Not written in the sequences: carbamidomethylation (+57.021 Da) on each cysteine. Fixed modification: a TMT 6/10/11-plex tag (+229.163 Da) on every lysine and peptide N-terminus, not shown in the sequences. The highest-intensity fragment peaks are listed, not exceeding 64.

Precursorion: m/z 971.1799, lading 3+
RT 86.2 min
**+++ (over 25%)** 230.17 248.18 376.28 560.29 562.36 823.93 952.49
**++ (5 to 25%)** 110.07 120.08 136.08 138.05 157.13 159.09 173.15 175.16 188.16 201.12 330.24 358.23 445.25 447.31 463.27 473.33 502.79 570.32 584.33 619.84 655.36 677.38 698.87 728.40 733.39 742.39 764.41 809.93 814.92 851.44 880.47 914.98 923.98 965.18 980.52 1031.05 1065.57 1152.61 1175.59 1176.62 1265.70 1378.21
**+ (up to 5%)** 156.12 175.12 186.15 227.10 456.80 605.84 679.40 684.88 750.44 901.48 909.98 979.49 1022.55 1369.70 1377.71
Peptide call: QSN(deam)SKYAASSYLSLTSSDWK (confidence 0.99)
Modifications: deamidation on N3
Formula: C121[13C]12H206N27[15N]3O42
Backbone bonds with an ion: 17 of 19
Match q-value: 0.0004
Neutral mass: 2910.518 Da
Peak labels: imm Y = 136.08, imm W = 159.09, internal LS = 201.12, whole tag = 230.17, a1 = 330.24, b1 = 358.23, y1 = 376.28, b5++ = 502.79, b3 = 560.29, y2 = 562.36, b6++ = 584.33, b7++ = 619.84, b8++ = 655.36, y3 = 677.38, b9++ = 698.87, b10-H2O++ = 733.39, b10++ = 742.39, y4 = 764.41, b11-H2O++ = 814.92, b11++ = 823.93, y5 = 851.44, b12++ = 880.47, b13-H2O++ = 914.98, b13++ = 923.98, y6 = 952.49, p-H2O+++ = 965.18, b14++ = 980.52, b15++ = 1031.05, y7 = 1065.57, y8 = 1152.61, b18++ = 1175.59, y17++ = 1176.62, y9 = 1265.70

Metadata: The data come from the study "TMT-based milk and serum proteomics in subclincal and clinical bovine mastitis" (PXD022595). In terms of species, the sample is from Bos taurus. The sample: material: serum. Proteolysis was carried out with trypsin. Measured on Q Exactive.